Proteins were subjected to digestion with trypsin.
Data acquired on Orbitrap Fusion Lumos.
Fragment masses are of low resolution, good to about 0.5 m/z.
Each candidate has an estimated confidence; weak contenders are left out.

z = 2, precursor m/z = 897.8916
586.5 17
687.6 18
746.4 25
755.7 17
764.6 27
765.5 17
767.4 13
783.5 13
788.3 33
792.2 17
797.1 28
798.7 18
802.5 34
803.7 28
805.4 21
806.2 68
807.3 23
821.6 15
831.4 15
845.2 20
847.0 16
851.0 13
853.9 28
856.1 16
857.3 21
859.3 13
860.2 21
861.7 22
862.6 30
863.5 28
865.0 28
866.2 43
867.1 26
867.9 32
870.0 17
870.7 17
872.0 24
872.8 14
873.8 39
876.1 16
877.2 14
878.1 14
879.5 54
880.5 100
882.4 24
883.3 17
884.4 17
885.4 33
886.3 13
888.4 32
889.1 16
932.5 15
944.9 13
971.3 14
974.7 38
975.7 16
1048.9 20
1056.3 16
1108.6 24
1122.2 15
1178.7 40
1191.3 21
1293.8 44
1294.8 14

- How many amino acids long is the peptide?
  Residue count: 16.

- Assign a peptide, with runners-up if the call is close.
  AITSEDGM[Oxidation]TADTYEFK - firm, 99%

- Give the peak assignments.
  806.2 (y14++), 1293.8 (y11), 1178.7 (y10), 873.8 (y7), 974.7 (y8), 802.5 (y6), 862.6 (y15++), 1108.6 (b11), 687.6 (y5), 755.7 (y13++), 586.5 (y4), 889.1 (p-H2O++), 821.6 (b8), 1294.8 (y11 iso1)

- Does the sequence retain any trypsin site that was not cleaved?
  None were missed.

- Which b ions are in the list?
  b8 and b11.

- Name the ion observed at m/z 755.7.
  m/z 755.7: y13++, the last 13 residues (SEDGMTADTYEFK), charge 2+.

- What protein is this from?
  GMP synthase [glutamine-hydrolyzing] (SELMODRAFT_93014, D8REZ5), residues 482 to 497; it is shared, with other genes numbering 1.